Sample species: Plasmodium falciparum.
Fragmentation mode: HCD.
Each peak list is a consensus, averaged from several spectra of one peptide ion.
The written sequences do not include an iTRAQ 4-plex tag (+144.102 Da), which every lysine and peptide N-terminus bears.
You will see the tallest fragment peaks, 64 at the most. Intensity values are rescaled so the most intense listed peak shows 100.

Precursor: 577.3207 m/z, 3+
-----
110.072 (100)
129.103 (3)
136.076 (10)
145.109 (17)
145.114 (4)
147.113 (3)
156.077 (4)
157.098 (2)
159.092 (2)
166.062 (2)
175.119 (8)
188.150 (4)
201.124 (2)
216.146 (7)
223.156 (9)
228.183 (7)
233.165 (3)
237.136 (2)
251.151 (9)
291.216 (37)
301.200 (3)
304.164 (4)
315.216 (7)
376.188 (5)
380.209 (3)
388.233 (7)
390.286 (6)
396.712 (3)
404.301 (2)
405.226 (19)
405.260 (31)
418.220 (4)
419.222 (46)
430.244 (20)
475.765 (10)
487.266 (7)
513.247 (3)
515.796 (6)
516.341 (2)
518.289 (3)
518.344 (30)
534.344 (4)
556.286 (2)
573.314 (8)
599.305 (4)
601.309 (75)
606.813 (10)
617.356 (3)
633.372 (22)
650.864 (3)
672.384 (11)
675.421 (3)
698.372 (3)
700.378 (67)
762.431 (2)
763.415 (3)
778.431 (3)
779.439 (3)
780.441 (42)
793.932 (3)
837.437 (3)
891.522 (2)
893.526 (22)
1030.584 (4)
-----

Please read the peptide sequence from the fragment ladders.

The precursor, m/z 577.3207 with charge state 3+, has neutral mass 1728.940 Da.

y fragments, read from the C-terminus, starting with one water and one proton (19.018):
y1 291.216: +272.198 = K(+144.10)
y2 405.260: +114.044 = N
y3 518.344: +113.084 = L/I
y4 633.372: +115.028 = D
y5 780.441: +147.069 = F
y6 893.526: +113.085 = L/I
y7 1030.584: +137.058 = H
Taking the last y ion from MH+ leaves 699.36 = an unassigned stretch

b ladder as read from the N-terminus, with a proton (1.007) as the base:
b1 216.146: +215.139 = A with the terminal +144.10
b2 315.216: +99.070 = V
b3 430.244: +115.028 = D
b4 487.266: +57.022 = G
b5 601.309: +114.043 = N
b6 700.378: +99.069 = V
b7 837.437: +137.059 = H

The match is the peptide AVDGNVHLFDINK. Its calculated mass is 1728.940 Da. Note that the steps do not separate L from I.

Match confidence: very strong, 99%
Assignments: 291.216 -> y1, 405.260 -> y2, 518.344 -> y3, 633.372 -> y4, 780.441 -> y5, 893.526 -> y6, 1030.584 -> y7, 515.796 -> y7++, 650.864 -> y10++, 216.146 -> b1, 315.216 -> b2, 430.244 -> b3, 487.266 -> b4, 601.309 -> b5, 700.378 -> b6, 837.437 -> b7, 419.222 -> b7++, 475.765 -> b8++, 606.813 -> b10++, 388.233 -> y2-NH3, 762.431 -> y5-H2O, 763.415 -> y5-NH3, 188.150 -> a1, 573.314 -> a5, 672.384 -> a6, 223.156 -> internal HL-CO, 237.136 -> internal VH, 251.151 -> internal HL, 376.188 -> internal LFD, 513.247 -> internal HLFD, 110.072 -> Imm-H, 145.109 -> tag ion